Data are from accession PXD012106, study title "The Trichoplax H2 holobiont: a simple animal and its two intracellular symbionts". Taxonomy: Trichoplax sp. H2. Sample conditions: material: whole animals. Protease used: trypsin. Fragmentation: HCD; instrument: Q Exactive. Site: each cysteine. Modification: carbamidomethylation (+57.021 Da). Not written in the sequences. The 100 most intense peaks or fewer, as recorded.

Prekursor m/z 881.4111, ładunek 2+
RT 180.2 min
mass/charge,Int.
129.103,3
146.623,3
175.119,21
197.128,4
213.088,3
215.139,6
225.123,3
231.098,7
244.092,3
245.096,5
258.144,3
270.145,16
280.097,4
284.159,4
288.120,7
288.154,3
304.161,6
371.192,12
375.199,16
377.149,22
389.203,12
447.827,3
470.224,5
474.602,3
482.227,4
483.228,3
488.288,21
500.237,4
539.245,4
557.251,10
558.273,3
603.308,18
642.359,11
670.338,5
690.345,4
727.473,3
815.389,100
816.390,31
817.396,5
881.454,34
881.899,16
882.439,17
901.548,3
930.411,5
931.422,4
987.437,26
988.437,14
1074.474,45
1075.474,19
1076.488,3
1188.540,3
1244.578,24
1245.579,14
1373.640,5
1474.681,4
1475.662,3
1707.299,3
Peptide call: SSITEGLSGDPDDIAER [0.99]
Modifications: none; Elemental formula: C71H116N20O32; Calculated mass: 1760.8065 Da; Precursor error: +0.7 ppm; Explained intensity: 73%; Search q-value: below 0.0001; Precursor neutral mass: 1760.808 Da
Fragment assignments: y7 at 815.389; y10 at 1074.474; y7 13C at 816.390; y9 at 987.437; y12 at 1244.578; y4 at 488.288; y1 at 175.119; y10 13C at 1075.474; y5 at 603.308; b3-H2O at 270.145; y3 at 375.199; y12 13C at 1245.579; y9 13C at 988.437; b4-H2O at 371.192; b4 at 389.203; b6-H2O at 557.251; TE internal at 231.098; TEG internal at 288.120; IT internal at 215.139; y2 at 304.161; y8 at 930.411; y7 13C2 at 817.396; y13 at 1373.640; b7-H2O at 670.338; y14 at 1474.681; y8 13C at 931.422; IT-H2O internal at 197.128; b5-H2O at 500.237; DP internal at 213.088; b3 at 288.154; GLS internal at 258.144